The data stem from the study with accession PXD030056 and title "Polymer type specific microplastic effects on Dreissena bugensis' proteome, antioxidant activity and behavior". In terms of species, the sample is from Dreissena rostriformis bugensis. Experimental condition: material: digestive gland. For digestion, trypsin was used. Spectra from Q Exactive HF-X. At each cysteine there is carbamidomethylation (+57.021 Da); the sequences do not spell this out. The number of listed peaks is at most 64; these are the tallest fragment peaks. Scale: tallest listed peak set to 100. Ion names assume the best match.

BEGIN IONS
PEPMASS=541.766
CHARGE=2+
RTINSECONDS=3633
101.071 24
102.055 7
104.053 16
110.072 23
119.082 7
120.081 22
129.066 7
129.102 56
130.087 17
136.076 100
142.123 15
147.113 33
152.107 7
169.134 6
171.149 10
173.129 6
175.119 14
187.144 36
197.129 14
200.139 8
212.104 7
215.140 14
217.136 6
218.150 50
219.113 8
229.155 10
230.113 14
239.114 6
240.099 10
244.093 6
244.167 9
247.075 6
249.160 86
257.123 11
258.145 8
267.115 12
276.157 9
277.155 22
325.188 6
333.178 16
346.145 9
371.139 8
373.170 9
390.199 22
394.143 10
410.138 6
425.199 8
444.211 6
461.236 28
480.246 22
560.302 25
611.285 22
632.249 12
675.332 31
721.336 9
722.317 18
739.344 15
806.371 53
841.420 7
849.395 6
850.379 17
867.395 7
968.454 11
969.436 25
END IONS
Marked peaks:
| m/z | ion |
|---|---|
| 147.113 | y1 +K |
| 276.157 | y2 +E |
| 390.199 | y3 +N |
| 461.236 | y4 +A |
| 560.302 | y5 +V |
| 675.332 | y6 +D |
| 806.371 | y7 +M |
| 969.436 | y8 +Y |
| 277.155 | b2 +LY |
| 129.102 | y1-H2O |
| 130.087 | y1-NH3 |
| 258.145 | y2-H2O |
| 373.170 | y3-NH3 |
| 444.211 | y4-NH3 |
| 249.160 | a2 |
| 244.093 | int. NE |
| 247.075 | int. MD |
| 346.145 | int. MDV |
| 410.138 | int. YMD |
| 102.055 | E immonium |
| 104.053 | M immonium |
| 136.076 | Y immonium |
Peptide call: LYMDVANEK (near certain)
Calculated monoisotopic mass: 1081.5114 Da
Intensity explained: 51%
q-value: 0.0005
Protein match: Protein disulfide-isomerase (DPMN_149511, A0A9D4J4R7)
Measured neutral mass: 1081.517 Da